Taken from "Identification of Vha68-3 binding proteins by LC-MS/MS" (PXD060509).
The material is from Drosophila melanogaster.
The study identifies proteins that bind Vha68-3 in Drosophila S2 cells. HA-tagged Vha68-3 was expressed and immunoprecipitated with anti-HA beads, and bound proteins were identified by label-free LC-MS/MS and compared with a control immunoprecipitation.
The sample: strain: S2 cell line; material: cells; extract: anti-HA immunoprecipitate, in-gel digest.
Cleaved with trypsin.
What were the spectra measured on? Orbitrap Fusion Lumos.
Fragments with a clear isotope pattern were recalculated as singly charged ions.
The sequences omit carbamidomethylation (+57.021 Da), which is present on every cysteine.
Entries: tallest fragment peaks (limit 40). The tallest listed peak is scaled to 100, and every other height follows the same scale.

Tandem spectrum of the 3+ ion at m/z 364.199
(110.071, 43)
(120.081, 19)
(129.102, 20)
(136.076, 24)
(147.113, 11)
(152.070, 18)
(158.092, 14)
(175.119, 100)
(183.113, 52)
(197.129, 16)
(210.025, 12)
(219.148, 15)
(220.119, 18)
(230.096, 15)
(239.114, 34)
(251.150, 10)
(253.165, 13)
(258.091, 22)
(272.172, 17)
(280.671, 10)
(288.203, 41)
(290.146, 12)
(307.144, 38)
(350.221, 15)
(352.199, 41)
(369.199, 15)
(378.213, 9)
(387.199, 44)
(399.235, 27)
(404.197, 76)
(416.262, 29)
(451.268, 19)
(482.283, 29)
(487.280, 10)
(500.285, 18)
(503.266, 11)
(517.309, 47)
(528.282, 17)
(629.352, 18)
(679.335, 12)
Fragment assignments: 147.113 (y(1) +K), 307.144 (y(2) +C), 404.197 (y(3) +P), 503.266 (y(4) +V), 239.114 (b(2) +TH), 352.199 (b(3) +I), 451.268 (b(4) +V), 129.102 (y(1)-H2O), 350.221 (internal HIV), 487.280 (internal HIVH), 110.071 (immonium H)
Proposed sequence: THIVHVPCK
Estimated confidence: 99%
Molecular formula: C48H79N15O12S; Share of listed intensity explained: 31%; Bond coverage: 7 of 8; Species: Drosophila melanogaster; Measured neutral mass: 1089.575 Da; Order not fixed by the main ion series: T1-H2